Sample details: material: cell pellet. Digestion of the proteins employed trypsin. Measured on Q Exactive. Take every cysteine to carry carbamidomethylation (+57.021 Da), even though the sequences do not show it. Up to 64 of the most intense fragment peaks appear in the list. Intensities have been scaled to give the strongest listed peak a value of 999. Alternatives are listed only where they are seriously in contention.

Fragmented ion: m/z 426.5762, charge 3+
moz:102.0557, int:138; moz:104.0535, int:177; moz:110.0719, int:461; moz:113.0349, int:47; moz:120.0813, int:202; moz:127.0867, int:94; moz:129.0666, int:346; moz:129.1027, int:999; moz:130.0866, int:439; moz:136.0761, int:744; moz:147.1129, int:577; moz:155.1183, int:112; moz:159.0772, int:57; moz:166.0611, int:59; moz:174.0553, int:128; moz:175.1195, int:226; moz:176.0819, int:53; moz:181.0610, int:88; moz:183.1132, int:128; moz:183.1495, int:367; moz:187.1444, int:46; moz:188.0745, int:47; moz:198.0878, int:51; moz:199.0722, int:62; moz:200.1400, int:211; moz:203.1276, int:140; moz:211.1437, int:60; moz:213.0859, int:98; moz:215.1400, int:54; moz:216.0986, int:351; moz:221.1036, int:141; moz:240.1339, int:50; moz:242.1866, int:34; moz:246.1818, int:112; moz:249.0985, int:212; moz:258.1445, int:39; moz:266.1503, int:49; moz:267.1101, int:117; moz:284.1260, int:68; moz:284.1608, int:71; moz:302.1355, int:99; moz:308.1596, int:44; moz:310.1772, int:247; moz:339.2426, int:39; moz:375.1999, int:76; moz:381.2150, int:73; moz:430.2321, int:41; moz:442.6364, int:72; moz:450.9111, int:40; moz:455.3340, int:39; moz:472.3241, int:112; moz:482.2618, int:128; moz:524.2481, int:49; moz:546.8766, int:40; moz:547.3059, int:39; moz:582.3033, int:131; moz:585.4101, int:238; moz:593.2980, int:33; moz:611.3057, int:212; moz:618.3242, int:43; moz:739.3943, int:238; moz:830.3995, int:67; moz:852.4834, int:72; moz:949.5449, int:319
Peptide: TNLPLKETAYK (confident, 99%)
Modified residues: none
Chemical formula: C58H96N14O18
Calculated mass: 1276.7027 Da
Precursor mass error: +3.2 ppm
Share of listed intensity explained: 50%
Backbone bonds with an ion: 9 of 10
Measured neutral mass: 1276.707 Da
Residues the ladder does not order: T1-N2
Matched peaks:
* 147.1129 = y1
* 310.1772 = y2
* 381.2150 = y3
* 482.2618 = y4
* 611.3057 = y5
* 739.3943 = y6
* 852.4834 = y7
* 949.5449 = y8
* 216.0986 = b2
* 129.1027 = y1-H2O
* 130.0866 = y1-NH3
* 593.2980 = y5-H2O
* 198.0878 = b2-H2O
* 199.0722 = b2-NH3
* 284.1260 = internal ETA-H2O
* 302.1355 = internal ETA
* 339.2426 = internal PLK
* 430.2321 = internal KETA
* 102.0557 = immonium E
* 136.0761 = immonium Y